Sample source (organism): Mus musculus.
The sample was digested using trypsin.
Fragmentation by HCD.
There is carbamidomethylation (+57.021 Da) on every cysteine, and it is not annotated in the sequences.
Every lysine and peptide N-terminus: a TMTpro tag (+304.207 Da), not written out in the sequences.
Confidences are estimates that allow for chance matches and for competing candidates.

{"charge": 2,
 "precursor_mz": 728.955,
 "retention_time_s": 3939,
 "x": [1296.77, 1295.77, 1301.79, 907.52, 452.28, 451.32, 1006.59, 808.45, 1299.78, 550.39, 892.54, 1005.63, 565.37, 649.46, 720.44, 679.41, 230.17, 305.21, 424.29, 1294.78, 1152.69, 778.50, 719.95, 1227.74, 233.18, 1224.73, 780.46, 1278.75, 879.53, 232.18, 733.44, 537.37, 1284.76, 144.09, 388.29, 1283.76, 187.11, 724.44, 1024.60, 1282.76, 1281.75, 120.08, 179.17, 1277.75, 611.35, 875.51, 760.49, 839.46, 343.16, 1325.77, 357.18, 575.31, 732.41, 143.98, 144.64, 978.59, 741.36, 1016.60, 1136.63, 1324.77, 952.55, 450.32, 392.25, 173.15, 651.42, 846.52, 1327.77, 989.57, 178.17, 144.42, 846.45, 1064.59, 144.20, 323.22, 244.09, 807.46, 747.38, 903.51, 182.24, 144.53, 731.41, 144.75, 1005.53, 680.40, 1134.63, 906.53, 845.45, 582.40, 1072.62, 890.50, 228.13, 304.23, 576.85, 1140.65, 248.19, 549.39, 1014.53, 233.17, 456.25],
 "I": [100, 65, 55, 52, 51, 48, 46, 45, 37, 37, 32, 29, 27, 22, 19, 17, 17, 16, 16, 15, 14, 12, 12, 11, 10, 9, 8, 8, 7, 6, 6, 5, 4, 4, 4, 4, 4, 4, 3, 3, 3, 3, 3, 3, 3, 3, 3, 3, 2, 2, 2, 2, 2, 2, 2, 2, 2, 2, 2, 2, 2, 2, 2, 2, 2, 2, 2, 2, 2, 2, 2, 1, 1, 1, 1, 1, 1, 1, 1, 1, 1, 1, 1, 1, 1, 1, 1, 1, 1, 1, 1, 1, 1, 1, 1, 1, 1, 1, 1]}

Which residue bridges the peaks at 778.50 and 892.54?
The spacing of 114.04 matches asparagine (N), whose residue mass is 114.04.

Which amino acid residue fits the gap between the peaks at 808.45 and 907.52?
The observed gap, 99.07, agrees with the residue mass of valine (V), 99.07.

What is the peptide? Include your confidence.
1) FINEVVK (confident, 99%)

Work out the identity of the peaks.
- immonium F, 120.08
- int. IN, 228.13
- int. NE, 244.09
- intact tag, 305.21
- int. NEV, 343.16
- int. INE, 357.18
- a1, 424.29
- y1, 451.32
- b1, 452.28
- int. INEV, 456.25
- a2, 537.37
- y2, 550.39
- b2, 565.37
- y3, 649.46
- a3, 651.42
- b3, 679.41
- parent-18^2, 719.95
- parent-17^2, 720.44
- y4-18, 760.49
- y4, 778.50
- a4, 780.46
- b4, 808.45
- y5-17, 875.51
- a5, 879.53
- b5-17, 890.50
- y5, 892.54
- b5, 907.52
- a6, 978.59
- b6-17, 989.57
- y6, 1005.63
- b6, 1006.59

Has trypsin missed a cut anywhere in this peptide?
None.

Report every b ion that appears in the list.
b1, b2, b3, b4, b5 and b6.